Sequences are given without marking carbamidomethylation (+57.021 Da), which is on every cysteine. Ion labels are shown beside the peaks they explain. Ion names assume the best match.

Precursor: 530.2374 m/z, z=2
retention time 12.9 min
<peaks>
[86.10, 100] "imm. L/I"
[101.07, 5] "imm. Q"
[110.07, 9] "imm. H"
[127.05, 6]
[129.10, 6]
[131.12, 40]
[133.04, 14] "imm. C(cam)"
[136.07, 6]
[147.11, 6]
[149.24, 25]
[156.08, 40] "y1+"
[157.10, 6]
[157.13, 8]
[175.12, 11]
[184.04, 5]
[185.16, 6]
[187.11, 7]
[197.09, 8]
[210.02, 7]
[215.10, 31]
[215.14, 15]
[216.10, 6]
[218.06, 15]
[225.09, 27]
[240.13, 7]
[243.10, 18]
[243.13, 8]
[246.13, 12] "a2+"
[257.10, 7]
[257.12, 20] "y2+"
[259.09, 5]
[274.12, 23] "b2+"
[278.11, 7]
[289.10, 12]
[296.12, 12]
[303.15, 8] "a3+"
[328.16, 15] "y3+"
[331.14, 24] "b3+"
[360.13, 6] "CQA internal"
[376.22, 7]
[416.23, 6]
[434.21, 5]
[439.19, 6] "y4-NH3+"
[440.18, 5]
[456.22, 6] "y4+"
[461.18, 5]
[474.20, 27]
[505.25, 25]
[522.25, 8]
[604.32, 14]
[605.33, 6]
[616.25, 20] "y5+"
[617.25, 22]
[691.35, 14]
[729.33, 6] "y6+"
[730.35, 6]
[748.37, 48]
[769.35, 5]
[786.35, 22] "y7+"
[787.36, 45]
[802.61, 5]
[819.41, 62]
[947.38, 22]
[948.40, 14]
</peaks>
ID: ICGICQATH (99%)
Molecular formula: C42H70N14O14S2; Calculated mass: 1058.4637 Da; Intensity explained: 33%; Cleavages seen: 7 of 8; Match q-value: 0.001; Cleavage: one end was not made by the enzyme

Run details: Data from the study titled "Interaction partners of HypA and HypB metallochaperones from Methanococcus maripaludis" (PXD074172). The sample was taken from Methanococcus maripaludis. The study identifies proteins that interact with the nickel metallochaperones HypA and HypB in the methanogen Methanococcus maripaludis. Strep-tagged HypA or HypB was overexpressed in M. maripaludis and affinity purified, and co-purifying proteins were identified by LC-MS/MS. Sample conditions: material: Strep-Tactin affinity-purified protein complexes. Digestion: trypsin. Instrument used: Orbitrap Fusion Lumos.